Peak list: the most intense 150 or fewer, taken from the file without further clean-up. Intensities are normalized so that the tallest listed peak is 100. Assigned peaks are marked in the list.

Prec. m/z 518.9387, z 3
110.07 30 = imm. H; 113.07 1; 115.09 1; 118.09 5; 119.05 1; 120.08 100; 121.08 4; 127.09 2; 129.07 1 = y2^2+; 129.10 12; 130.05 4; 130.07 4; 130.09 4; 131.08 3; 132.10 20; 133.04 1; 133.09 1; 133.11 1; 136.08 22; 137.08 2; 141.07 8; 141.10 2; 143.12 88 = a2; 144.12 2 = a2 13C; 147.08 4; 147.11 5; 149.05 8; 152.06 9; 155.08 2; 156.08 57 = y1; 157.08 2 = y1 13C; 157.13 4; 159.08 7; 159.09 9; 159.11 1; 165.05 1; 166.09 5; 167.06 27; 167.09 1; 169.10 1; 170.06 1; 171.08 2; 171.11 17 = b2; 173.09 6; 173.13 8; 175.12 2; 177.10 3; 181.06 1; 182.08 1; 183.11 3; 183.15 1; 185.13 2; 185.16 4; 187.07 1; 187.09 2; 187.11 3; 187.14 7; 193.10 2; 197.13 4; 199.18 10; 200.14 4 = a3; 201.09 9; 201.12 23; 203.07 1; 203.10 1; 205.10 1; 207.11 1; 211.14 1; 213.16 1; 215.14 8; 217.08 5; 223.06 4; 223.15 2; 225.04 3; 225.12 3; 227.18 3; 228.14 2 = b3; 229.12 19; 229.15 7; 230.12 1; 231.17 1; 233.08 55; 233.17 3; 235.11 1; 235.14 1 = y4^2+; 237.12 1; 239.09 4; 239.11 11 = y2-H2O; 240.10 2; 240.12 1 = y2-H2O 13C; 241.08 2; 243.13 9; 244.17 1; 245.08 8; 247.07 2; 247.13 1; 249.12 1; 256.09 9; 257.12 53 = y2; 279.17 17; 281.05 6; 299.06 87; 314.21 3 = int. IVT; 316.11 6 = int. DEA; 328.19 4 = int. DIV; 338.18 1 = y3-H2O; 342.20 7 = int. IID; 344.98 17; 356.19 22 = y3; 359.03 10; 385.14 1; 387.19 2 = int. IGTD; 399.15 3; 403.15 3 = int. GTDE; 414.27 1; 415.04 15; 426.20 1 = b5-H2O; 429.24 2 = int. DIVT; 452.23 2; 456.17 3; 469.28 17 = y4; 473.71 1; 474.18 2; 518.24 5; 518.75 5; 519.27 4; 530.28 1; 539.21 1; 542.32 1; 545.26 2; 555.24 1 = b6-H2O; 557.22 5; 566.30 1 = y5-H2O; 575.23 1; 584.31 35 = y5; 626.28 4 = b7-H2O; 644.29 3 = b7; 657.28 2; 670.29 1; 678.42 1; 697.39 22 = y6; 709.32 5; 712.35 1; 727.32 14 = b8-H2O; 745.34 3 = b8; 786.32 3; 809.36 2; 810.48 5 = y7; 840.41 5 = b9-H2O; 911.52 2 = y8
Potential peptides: {"GIGTDEATIIDIVTH": "almost certain, 99%"}
Modified residues: none | Precursor mass error: +0.4 ppm | Explained intensity: 37% | Bonds covered: 10 of 14 | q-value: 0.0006 | Observed mass: 1553.794 Da | Termini: one end was not made by the enzyme | Order taken from the database: G1-I2, T4-A7

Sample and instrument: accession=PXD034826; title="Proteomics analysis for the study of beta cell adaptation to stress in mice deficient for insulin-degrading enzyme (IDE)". organism=Mus musculus. Conditions of this sample: strain: NOD; material: pancreatic islets. Digestion of the proteins employed trypsin. Tandem mass spectra were obtained on timsTOF. These are deconvoluted peaks, so an ion of higher charge, the precursor included, can appear at its 1+ m/z.